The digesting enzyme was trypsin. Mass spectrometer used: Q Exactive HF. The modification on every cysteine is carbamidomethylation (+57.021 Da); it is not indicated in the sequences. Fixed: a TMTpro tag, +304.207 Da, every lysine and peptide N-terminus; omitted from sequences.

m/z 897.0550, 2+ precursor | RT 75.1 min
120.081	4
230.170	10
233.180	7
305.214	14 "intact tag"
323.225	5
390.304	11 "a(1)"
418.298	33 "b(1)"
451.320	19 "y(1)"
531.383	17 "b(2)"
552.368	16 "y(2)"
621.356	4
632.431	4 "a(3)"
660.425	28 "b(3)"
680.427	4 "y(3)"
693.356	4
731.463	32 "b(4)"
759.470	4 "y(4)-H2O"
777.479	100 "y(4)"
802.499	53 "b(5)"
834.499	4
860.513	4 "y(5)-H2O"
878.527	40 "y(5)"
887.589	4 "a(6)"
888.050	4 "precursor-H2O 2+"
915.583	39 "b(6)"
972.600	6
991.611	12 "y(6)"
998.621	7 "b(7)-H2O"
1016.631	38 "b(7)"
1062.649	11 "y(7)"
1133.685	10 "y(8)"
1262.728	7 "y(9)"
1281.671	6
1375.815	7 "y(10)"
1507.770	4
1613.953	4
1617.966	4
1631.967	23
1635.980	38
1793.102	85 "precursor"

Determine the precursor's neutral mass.
1792.095 Da. Working: subtract the proton mass 1.00728 from the m/z, then multiply by 2.

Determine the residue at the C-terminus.
Lysine (K).

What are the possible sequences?
1. LLEAAITPQTK - firm

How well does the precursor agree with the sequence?
Theoretical m/z 897.0550; mass error 0.0 ppm.

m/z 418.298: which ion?
The annotation at m/z 418.298 is b(1), which stands for the first residue (L), charge 1+.

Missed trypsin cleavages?
None.

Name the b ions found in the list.
b1, b2, b3, b4, b5, b6 and b7.